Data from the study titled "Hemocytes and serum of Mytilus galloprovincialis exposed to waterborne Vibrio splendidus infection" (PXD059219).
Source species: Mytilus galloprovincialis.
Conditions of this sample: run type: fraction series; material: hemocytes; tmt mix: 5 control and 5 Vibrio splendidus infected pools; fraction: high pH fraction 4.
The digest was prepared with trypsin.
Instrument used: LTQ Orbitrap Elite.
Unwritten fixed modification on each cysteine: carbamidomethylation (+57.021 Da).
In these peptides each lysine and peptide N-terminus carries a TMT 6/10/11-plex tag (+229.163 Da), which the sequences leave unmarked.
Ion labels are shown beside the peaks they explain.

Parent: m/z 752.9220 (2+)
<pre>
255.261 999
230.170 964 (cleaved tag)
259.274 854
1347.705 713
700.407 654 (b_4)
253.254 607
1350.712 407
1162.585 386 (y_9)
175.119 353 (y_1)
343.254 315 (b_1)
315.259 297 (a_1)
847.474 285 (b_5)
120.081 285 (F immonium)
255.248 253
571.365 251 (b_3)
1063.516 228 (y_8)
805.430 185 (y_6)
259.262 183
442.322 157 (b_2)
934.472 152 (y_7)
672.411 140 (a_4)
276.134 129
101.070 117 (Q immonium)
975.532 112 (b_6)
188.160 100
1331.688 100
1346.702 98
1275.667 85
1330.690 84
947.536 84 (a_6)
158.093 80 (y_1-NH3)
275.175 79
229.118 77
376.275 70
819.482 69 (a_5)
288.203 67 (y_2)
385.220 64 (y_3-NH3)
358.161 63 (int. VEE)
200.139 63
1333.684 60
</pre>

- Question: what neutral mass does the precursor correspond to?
  Subtract 1.00728 from the m/z and multiply the result by 2: 1503.829 Da.

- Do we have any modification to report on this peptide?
  The answer is no.

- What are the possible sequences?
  {"IVEEFQQNLR": 0.99}

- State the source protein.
  Arachidonate 5-lipoxygenase (MGAL_10B037563, A0A8B6EVT8), residues 620 to 629.

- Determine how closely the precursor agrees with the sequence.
  The error is +3.1 ppm, given a calculated m/z of 752.9197.

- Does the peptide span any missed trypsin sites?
  No site was missed.